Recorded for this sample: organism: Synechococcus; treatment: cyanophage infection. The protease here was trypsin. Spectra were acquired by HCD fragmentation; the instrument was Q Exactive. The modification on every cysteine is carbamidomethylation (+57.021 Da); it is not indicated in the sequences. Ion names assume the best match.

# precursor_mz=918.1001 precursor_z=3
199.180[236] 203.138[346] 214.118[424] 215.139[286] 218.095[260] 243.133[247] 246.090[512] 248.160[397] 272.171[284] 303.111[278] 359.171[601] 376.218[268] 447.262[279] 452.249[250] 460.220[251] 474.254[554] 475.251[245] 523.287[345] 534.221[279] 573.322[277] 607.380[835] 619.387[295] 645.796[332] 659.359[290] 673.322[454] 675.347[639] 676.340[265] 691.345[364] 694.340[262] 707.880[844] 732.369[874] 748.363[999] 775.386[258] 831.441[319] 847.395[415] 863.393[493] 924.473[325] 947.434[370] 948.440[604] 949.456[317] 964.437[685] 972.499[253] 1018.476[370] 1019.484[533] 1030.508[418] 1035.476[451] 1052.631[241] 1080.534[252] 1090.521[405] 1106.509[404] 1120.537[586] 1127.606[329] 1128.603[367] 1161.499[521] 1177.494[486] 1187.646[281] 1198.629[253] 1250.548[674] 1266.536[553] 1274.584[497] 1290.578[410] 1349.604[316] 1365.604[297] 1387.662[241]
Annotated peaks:
y2	248.160
y3	376.218
y6	691.345
y7	748.363
y8	863.393
y9	964.437
y10	1035.476
y11	1106.509
y12	1266.536
y13	1365.604
b2	246.090
b3	359.171
b4	460.220
b12	1161.499
b13	1274.584
b14	1387.662
a2	218.095
internal CAA	303.111
Suggested sequence: NMITGAAQMDGAILVCAATDGPM(ox)AQTK
Confidence in the match: leaning
Not ruled out: NMITGAAQM(ox)DGAILVCAATDGPMAQTK [doubtful]
Precursor neutral mass: 2751.278 Da